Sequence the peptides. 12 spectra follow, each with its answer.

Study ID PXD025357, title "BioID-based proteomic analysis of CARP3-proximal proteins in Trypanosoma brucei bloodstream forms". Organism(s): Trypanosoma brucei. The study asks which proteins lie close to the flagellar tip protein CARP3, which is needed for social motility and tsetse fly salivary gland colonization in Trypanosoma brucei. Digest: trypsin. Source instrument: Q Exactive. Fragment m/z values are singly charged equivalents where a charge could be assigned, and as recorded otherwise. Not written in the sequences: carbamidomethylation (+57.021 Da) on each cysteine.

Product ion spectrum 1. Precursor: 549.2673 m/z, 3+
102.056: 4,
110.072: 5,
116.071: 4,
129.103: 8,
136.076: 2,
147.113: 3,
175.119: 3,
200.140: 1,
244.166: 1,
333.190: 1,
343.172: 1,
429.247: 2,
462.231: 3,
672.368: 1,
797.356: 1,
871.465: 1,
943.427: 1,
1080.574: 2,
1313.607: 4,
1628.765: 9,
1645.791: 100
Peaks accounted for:
175.12,y1 +R
333.19,y3 +AS
462.23,y4 +E
343.17,b5++
943.43,b7 +EE
1313.61,b10 +QIE
797.36,b6-NH3
1645.79,p
102.06,imm E
Potential peptides:
* NRREEEEQIEASR (90%)
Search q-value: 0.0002 | Neutral mass: 1644.780 Da

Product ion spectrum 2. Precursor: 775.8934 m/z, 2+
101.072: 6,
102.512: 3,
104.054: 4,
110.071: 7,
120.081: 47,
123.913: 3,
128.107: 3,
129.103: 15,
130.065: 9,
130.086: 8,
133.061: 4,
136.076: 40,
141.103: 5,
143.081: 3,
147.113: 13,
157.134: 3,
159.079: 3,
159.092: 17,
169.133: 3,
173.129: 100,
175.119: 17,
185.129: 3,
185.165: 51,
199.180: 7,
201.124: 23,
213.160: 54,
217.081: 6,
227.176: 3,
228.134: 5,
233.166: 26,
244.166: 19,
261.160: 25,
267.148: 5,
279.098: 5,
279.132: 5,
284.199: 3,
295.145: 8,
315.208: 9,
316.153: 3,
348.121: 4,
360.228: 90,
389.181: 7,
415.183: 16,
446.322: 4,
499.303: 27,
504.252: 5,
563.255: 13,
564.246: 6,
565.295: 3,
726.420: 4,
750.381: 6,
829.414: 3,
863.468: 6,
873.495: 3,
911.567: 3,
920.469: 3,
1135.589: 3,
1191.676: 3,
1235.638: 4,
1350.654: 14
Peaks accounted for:
147.11,y1 +K
244.17,y2 +P
504.25,y4 +ME
750.38,y6 +FV
863.47,y7 +L
1235.64,y11
1350.65,y12 +D
201.12,b2 +TV
316.15,b3 +D
129.10,y1-H2O
130.09,y1-NH3
173.13,a2
360.23,VLF internal
104.05,imm M
120.08,imm F
Potential peptides:
* TVDTGDVLFVMEPK (99%)
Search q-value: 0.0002 | Neutral mass: 1549.772 Da

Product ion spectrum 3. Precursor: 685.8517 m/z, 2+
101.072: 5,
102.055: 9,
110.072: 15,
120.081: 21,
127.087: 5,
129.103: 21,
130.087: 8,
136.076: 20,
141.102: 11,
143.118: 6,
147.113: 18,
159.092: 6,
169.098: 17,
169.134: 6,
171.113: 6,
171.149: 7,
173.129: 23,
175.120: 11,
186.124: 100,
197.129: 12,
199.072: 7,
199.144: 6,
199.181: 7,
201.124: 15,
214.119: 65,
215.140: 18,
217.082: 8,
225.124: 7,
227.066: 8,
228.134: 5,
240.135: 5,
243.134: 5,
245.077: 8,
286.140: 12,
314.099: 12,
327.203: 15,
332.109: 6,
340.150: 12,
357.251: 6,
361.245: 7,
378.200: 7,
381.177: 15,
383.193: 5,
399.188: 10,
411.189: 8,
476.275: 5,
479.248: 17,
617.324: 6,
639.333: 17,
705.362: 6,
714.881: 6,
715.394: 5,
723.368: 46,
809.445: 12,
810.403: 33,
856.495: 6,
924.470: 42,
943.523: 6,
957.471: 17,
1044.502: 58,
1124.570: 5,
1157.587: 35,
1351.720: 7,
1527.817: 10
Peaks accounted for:
147.11,y1 +K
378.20,y4 +GSS
479.25,y5 +T
723.37,y7 +PF
810.40,y8 +S
957.47,y9 +F
1044.50,y10 +S
1157.59,y11 +I
214.12,b2 +NV
327.20,b3 +I
129.10,y1-H2O
130.09,y1-NH3
705.36,y7-H2O
186.12,a2
173.13,IS-CO internal
201.12,IS internal
120.08,imm F
Potential peptides:
* NVISFSPFTGSSK (99%)
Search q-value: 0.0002 | Neutral mass: 1369.689 Da

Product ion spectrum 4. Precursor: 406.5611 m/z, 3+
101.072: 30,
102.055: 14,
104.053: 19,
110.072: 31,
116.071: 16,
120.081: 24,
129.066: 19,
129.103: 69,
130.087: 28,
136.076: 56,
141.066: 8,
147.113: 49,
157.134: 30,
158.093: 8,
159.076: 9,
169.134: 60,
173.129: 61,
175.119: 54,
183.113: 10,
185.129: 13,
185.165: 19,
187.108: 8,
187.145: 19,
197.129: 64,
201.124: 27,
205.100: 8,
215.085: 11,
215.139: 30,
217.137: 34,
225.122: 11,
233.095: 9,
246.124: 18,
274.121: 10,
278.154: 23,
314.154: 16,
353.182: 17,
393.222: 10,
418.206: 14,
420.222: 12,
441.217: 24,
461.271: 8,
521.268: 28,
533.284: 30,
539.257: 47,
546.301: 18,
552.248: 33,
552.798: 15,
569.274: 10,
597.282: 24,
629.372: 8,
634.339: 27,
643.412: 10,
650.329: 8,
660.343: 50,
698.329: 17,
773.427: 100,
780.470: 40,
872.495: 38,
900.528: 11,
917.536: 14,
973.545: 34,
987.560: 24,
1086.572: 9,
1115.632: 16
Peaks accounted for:
175.12,y1 +R
418.21,y3 +NE
546.30,y4 +K
660.34,y5 +N
773.43,y6 +L
872.50,y7 +V
973.55,y8 +T
552.80,y9++ +M
158.09,y1-NH3
1086.57,y9-H2O
217.14,a2
102.06,imm E
104.05,imm M
Potential peptides:
* IMTVLNKNER (99%)
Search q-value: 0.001 | Neutral mass: 1216.661 Da

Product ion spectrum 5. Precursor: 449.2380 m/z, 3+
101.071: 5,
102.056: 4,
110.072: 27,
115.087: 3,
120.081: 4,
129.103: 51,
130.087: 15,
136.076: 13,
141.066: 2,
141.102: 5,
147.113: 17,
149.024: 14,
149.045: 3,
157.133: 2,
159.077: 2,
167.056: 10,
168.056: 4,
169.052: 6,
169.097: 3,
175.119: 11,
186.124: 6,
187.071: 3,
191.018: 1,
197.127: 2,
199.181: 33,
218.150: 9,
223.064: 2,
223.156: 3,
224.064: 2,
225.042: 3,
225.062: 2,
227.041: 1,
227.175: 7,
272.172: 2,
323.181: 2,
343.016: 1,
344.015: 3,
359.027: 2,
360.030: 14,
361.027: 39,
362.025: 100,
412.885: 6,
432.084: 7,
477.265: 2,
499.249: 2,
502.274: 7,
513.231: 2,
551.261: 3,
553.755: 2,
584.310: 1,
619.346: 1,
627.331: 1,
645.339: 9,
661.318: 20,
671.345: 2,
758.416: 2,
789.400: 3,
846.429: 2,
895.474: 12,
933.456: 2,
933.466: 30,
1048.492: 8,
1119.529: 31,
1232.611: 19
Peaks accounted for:
147.11,y1 +K
218.15,y2 +A
661.32,y6
846.43,y8 +GK
933.47,y9 +S
1048.49,y10 +D
1119.53,y11 +A
1232.61,y12 +L
227.18,b2 +LL
129.10,y1-H2O
130.09,y1-NH3
551.26,y11-H2O++
199.18,a2
101.07,imm Q
102.06,imm E
Potential peptides:
* LLADSGKGEEQAK (99%)
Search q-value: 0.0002 | Neutral mass: 1344.692 Da

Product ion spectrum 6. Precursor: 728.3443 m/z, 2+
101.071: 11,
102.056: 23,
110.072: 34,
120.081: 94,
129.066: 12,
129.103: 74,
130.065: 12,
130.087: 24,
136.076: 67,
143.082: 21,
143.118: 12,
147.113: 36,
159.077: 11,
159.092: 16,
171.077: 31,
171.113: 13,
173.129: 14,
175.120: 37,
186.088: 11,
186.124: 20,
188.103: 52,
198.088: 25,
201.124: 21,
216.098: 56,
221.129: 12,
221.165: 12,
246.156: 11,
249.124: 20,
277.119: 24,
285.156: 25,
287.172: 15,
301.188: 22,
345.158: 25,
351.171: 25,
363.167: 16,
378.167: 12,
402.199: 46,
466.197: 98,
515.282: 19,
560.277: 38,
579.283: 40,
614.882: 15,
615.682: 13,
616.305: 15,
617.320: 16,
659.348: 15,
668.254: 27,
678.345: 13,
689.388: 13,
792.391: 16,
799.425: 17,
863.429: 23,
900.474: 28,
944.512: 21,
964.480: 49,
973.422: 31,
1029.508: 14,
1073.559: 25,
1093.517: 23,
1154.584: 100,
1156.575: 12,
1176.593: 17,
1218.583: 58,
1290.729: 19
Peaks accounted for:
147.11,y1 +K
466.20,y4 +M(+15.99)DG
579.28,y5 +L
216.10,b2 +NT
129.10,y1-H2O
130.09,y1-NH3
186.12,y2-H2O
402.20,y4-CH4SO
515.28,y5-CH4SO
1176.59,y12-CH4SO
198.09,b2-H2O
188.10,a2
102.06,imm E
120.08,imm F
Potential peptides:
* NTAGAFVESLM(+15.99)DGK (90%)
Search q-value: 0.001 | Neutral mass: 1454.674 Da

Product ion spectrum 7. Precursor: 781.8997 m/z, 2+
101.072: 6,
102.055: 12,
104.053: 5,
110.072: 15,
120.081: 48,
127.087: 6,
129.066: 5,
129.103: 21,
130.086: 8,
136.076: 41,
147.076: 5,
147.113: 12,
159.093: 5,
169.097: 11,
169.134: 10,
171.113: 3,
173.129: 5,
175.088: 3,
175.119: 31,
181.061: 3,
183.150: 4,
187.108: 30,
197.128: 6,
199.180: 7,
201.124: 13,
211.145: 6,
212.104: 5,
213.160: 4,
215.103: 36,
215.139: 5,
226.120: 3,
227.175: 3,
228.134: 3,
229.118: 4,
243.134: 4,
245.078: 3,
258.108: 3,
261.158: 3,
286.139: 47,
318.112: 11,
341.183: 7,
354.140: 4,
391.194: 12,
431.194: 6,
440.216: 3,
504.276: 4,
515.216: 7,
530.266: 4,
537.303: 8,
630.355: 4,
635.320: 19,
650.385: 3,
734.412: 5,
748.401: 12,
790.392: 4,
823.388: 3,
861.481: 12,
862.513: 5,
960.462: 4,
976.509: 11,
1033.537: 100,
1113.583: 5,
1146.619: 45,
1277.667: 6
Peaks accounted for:
175.12,y1 +R
391.19,y3 +SE
504.28,y4 +I
635.32,y5 +M
748.40,y6 +L
861.48,y7 +L
976.51,y8 +D
1033.54,y9 +G
1146.62,y10 +L
1277.67,y11 +M
215.10,b2 +VD
286.14,b3 +A
530.27,b5 +ML
187.11,a2
171.11,LG internal
173.13,IS-CO internal
199.18,LL-CO internal
201.12,IS internal
227.18,LL internal
229.12,DL internal
318.11,DAM internal
431.19,DAML internal
102.06,imm E
104.05,imm M
Potential peptides:
* VDAMLGDLLMISER (99%)
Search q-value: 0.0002 | Neutral mass: 1561.785 Da

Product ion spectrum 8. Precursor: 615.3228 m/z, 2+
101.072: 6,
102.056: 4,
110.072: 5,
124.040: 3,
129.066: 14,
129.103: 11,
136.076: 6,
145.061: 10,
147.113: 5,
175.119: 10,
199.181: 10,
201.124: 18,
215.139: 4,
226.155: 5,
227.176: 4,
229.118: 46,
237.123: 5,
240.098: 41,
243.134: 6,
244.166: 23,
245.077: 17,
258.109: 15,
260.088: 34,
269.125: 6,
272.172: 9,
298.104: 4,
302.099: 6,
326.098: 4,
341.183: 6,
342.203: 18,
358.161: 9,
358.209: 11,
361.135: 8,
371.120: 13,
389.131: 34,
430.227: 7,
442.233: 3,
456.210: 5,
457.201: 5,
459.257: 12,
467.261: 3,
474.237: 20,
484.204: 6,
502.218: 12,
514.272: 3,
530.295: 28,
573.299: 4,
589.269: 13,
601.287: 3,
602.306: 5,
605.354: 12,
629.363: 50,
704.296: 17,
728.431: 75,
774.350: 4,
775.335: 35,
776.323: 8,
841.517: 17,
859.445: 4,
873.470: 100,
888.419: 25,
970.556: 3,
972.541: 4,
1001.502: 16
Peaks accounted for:
147.11,y1 +K
244.17,y2 +P
358.21,y3 +N
459.26,y4 +T
530.30,y5 +A
629.36,y6 +V
728.43,y7 +V
841.52,y8 +I
970.56,y9 +E
145.06,b2 +SG
260.09,b3 +D
389.13,b4 +E
502.22,b5 +I
601.29,b6 +V
129.10,y1-H2O
226.16,y2-H2O
341.18,y3-NH3
442.23,y4-NH3
371.12,b4-H2O
484.20,b5-H2O
361.14,a4
302.10,GDE internal
342.20,EIV internal
358.16,DEI internal
102.06,imm E
Potential peptides:
* SGDEIVVATNPK (99%)
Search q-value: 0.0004 | Neutral mass: 1228.631 Da

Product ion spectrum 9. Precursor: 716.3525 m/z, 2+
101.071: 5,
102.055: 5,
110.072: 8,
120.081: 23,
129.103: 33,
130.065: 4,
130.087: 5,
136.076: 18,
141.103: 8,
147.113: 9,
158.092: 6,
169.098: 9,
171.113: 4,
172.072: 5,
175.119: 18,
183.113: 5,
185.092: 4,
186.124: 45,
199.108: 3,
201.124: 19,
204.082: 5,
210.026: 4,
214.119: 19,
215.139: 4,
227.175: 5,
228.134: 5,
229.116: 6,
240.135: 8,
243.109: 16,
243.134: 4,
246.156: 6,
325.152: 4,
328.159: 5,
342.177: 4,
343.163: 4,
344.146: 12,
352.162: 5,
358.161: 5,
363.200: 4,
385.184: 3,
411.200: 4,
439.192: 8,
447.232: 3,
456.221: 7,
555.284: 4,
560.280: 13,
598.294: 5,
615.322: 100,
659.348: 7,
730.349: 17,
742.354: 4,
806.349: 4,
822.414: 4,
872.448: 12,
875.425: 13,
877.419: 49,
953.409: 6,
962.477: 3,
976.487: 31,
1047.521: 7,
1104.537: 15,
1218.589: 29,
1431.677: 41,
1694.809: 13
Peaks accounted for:
175.12,y1 +R
615.32,y6
730.35,y7 +D
877.42,y8 +F
976.49,y9 +V
1047.52,y10 +A
1104.54,y11 +G
1218.59,y12 +N
214.12,b2 +NV
328.16,b3 +N
385.18,b4 +G
456.22,b5 +A
555.28,b6 +V
158.09,y1-NH3
598.29,y6-NH3
439.19,b5-NH3
186.12,a2
171.11,AV internal
172.07,NG internal
199.11,PT internal
228.13,GAV internal
243.11,NGA internal
342.18,VNGA internal
101.07,imm Q
120.08,imm F
Potential peptides:
* NVNGAVFDPTGQGR (99%)
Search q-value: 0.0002 | Neutral mass: 1430.690 Da

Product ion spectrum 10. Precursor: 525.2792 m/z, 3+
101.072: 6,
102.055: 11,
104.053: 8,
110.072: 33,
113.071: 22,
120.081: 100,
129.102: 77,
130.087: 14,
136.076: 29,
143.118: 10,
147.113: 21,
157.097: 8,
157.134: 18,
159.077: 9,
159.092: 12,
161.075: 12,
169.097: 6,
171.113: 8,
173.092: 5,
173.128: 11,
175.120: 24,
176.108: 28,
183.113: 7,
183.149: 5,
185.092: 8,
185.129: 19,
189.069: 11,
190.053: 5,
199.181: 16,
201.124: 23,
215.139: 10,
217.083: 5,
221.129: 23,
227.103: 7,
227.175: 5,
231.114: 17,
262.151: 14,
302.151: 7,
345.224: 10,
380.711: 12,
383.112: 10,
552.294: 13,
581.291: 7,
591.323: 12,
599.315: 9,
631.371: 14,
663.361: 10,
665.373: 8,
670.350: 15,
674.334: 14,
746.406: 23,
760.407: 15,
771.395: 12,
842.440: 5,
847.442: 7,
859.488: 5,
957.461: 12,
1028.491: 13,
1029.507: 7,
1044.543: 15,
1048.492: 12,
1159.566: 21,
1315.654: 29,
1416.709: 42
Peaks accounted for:
147.11,y1 +K
599.32,y5
670.35,y6 +A
771.40,y7 +T
842.44,y8 +A
957.46,y9 +D
1028.49,y10 +A
663.36,y13++ +ALL
129.10,y1-H2O
130.09,y1-NH3
231.11,b2-H2O
302.15,b3-H2O
1044.54,b11-H2O
221.13,a2
102.06,imm E
110.07,imm H
120.08,imm F
Potential peptides:
* FTALLADATASEHVK (99%)
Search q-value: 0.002 | Neutral mass: 1572.816 Da

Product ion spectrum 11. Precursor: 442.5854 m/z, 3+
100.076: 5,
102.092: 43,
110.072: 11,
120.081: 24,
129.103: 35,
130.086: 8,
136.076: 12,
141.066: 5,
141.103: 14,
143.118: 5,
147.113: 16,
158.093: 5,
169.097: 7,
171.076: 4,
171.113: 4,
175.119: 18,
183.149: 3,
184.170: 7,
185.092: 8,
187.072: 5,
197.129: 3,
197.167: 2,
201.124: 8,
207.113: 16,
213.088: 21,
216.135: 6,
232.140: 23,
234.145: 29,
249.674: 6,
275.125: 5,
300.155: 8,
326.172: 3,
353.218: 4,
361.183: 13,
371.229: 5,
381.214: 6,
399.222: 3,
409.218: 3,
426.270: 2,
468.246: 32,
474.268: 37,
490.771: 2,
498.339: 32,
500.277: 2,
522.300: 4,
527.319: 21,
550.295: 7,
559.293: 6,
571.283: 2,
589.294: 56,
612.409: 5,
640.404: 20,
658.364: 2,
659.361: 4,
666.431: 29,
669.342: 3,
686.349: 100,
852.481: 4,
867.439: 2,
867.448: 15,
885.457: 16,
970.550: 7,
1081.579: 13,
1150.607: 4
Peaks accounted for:
175.12,y1 +R
232.14,y2 +G
361.18,y3 +E
474.27,y4 +L
589.29,y5 +D
686.35,y6 +P
371.23,b3 +KLE
527.32,b5 +VG
640.40,b6 +L
852.48,b8 +PD
158.09,y1-NH3
571.28,y5-H2O
353.22,b3-H2O
612.41,a6
300.16,LEG internal
326.17,LPD internal
399.22,LEVG internal
Potential peptides:
* KLEVGLPDLEGR (99%)
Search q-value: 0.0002 | Neutral mass: 1324.734 Da

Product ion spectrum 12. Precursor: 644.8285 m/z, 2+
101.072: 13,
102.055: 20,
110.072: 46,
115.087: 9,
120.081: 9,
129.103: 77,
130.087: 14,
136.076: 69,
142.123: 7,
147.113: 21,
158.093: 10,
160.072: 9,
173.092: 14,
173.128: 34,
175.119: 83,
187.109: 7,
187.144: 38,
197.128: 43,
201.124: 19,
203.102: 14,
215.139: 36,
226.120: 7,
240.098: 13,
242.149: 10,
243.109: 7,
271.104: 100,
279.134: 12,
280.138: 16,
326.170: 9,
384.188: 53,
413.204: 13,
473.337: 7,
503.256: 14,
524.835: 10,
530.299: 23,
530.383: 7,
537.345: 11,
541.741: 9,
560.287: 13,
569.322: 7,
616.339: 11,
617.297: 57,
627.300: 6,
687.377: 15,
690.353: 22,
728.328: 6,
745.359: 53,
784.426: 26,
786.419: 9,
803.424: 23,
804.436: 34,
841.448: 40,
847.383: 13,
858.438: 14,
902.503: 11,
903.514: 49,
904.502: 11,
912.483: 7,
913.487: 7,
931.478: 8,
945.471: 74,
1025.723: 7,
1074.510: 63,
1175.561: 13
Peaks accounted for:
175.12,y1 +R
503.26,y4 +VND
617.30,y5 +N
745.36,y6 +Q
858.44,y7 +L
945.47,y8 +S
1074.51,y9 +E
1175.56,y10 +T
215.14,b2 +LT
158.09,y1-NH3
728.33,y6-NH3
197.13,b2-H2O
326.17,b3-H2O
413.20,b4-H2O
187.14,a2
101.07,imm Q
102.06,imm E
Potential peptides:
* LTESLQNVNDR (99%)
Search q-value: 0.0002 | Neutral mass: 1287.642 Da